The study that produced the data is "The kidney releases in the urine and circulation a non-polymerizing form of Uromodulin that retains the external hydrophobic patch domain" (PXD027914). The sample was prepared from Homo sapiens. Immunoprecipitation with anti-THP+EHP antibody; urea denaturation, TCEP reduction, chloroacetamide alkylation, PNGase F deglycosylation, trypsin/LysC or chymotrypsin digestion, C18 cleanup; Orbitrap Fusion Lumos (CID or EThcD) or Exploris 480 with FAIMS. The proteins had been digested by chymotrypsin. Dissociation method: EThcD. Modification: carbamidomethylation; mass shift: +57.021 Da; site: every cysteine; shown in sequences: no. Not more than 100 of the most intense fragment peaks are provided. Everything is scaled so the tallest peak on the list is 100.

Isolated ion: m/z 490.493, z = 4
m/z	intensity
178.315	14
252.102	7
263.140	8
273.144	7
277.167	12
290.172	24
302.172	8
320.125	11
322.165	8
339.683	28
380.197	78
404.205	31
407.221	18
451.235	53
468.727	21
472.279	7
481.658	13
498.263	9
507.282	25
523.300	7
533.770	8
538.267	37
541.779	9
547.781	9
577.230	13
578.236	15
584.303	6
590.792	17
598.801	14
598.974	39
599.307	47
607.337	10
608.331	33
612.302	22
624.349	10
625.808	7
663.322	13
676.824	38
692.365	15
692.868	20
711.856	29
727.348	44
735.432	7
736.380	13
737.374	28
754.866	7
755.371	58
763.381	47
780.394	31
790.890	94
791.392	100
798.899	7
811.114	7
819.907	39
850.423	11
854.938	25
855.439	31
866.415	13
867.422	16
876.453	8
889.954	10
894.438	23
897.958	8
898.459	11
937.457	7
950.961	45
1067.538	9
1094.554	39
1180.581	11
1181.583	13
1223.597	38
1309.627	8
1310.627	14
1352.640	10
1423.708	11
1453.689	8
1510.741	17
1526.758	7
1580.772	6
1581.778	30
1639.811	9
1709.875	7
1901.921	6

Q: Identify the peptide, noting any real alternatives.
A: SM[+15.9949]KASLENSLEETKGRY 0.99

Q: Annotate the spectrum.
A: 252.102 = c2; 322.165 = z2; 380.197 = c3; 451.235 = c4; 498.263 = y8++; 507.282 = z4; 523.300 = y4; 533.770 = z9++; 538.267 = c5; 541.779 = y9++; 547.781 = c10++; 590.792 = z10++; 598.801 = y10++; 598.974 = c16+++; 599.307 = c16+++ isotope; 608.331 = z5; 612.302 = c11++; 624.349 = y5; 663.322 = y11++; 676.824 = c12++; 711.856 = z12++; 727.348 = c13++; 737.374 = z6; 754.866 = y13-NH3++; 755.371 = z13++; 780.394 = c7; 790.890 = z14++; 791.392 = c14++; 798.899 = y14++; 819.907 = c15++; 854.938 = z15++; 855.439 = z15++ isotope; 866.415 = z7; 867.422 = z7+H; 894.438 = c8; 897.958 = c16++; 898.459 = c16++ isotope; 1067.538 = z9+H; 1094.554 = c10; 1180.581 = z10; 1181.583 = z10+H; 1223.597 = c11; 1309.627 = z11; 1310.627 = z11+H; 1352.640 = c12; 1423.708 = z12+H; 1453.689 = c13; 1510.741 = z13+H; 1580.772 = z14; 1581.778 = c14; 1709.875 = z15+H

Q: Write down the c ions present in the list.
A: c2, c3, c4, c5, c7, c8, c10, c11, c12, c13, c14, c15 and c16.

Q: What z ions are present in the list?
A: z2, z4, z5, z6, z7, z9, z10, z11, z12, z13, z14 and z15.

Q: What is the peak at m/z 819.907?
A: That peak, m/z 819.907, is c15++: the first 15 residues (SMKASLENSLEETKG), charge 2+.

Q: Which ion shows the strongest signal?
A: The peak at m/z 791.392 is assigned to c14++, which represents the first 14 residues (SMKASLENSLEETK), charge 2+.